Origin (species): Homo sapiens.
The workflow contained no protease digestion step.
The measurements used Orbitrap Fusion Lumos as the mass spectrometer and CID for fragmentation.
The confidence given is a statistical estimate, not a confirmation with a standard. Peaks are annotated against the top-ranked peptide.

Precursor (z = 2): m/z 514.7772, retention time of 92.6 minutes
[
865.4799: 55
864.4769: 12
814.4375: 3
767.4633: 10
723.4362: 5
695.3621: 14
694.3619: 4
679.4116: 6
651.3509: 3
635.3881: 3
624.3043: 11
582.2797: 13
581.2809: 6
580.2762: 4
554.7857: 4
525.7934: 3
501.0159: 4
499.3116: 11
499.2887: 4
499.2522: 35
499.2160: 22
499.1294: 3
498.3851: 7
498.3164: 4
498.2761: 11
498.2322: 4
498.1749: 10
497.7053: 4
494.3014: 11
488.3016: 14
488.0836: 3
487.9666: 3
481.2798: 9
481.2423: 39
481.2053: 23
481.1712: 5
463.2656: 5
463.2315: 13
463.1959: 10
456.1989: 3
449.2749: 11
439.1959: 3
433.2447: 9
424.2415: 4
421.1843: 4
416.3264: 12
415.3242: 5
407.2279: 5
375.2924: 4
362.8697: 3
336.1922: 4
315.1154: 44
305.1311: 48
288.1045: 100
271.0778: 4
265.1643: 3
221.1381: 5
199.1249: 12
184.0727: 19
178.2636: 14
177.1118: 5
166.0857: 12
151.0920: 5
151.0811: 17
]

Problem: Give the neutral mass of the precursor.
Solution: 1027.540 Da, found by subtracting 1.00728 from the m/z and multiplying the difference by 2.

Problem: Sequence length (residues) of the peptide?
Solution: It contains 9 residues.

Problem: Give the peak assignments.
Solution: 166.0857 = y1 +F | 336.1922 = y3 +LG | 449.2749 = y4 +I | 865.4799 = y8 | 481.2053 = b4 | 580.2762 = b5 +V | 463.1959 = b4-H2O

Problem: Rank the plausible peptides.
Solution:
#1 YYPGVILGF (prob. 0.90)
#2 VSM(ox)FVLLGF (prob. 0.05)
The evidence is split between these peptides.